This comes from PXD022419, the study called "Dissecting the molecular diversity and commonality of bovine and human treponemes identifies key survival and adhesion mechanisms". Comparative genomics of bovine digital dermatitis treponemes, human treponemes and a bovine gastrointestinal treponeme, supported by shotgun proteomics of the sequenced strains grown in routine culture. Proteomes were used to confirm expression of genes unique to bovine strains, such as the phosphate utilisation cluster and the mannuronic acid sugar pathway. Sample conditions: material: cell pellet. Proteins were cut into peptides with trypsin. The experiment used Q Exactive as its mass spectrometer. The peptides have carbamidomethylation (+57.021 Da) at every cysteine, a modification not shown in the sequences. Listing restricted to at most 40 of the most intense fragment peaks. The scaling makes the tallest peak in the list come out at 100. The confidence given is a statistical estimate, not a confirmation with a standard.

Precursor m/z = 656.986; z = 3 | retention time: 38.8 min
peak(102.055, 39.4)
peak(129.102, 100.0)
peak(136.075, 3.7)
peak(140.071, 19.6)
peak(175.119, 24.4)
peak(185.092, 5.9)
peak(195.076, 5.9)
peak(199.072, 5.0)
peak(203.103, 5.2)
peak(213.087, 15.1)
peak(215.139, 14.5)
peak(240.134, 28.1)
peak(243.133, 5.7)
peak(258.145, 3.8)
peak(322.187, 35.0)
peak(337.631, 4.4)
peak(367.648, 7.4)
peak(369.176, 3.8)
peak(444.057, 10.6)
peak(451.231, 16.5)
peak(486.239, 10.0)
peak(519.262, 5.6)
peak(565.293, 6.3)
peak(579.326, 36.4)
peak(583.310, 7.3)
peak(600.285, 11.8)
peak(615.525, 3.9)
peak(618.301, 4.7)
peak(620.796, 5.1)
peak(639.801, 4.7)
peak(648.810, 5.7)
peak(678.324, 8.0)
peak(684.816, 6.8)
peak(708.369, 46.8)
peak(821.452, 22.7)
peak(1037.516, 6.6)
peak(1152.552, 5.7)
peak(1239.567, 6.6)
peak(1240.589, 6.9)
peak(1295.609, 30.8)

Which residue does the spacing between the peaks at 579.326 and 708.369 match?
The spacing comes out at 129.043. That corresponds to glutamate (E), residue mass 129.043.

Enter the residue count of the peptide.
A total of 16 residues.

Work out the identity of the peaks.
[(175.119, "y1+ +R"), (322.187, "y2+ +F"), (451.231, "y3+ +E"), (579.326, "y4+ +K"), (708.369, "y5+ +E"), (821.452, "y6+ +L"), (1037.516, "y8+ +SE"), (519.262, "y8++"), (1152.552, "y9+ +D"), (1239.567, "y10+ +S"), (684.816, "y11++ +E"), (213.087, "b2-H2O+"), (583.310, "b5-H2O+"), (102.055, "a1+"), (203.103, "a2+"), (215.139, "internal IE-CO"), (240.134, "internal EK-H2O"), (243.133, "internal IE"), (258.145, "internal EK")]

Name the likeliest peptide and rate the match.
1. ETEKIESDSELEKEFR | almost certain, 99%

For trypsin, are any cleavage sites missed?
The chain stayed uncut after K4 and K13, which makes 2.